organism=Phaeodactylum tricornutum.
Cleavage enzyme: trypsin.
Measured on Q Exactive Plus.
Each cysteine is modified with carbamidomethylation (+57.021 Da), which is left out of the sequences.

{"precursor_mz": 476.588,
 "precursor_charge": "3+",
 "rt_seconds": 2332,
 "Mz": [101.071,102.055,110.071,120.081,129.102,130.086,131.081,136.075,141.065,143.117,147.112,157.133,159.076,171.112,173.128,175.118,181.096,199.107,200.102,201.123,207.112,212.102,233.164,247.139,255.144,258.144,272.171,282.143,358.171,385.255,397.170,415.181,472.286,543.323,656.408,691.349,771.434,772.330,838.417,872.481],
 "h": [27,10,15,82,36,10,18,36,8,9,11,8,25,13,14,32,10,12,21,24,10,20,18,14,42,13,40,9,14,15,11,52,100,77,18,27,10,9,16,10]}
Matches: {"ASAQPTTDLASLPR": "firm, 99%"}
Modified residues: none
Explained intensity: 64%
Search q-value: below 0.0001
Taxon: Phaeodactylum tricornutum
Measured neutral mass: 1426.742 Da
Residues whose order the peaks leave open: A1-S2, A3-Q4, P5-T6
What each peak is:
101.071: immonium Q
131.081: a2
141.065: b2-18
159.076: b2
171.112: internal PT-28
173.128: internal SL-28
175.118: y1
181.096: internal PT-18
199.107: internal PT
200.102: internal AQ
201.123: internal SL
212.102: b3-18
255.144: y2-17
272.171: y2
358.171: b4
385.255: y3
415.181: internal PTTD
472.286: y4
543.323: y5
656.408: y6
771.434: y7
872.481: y8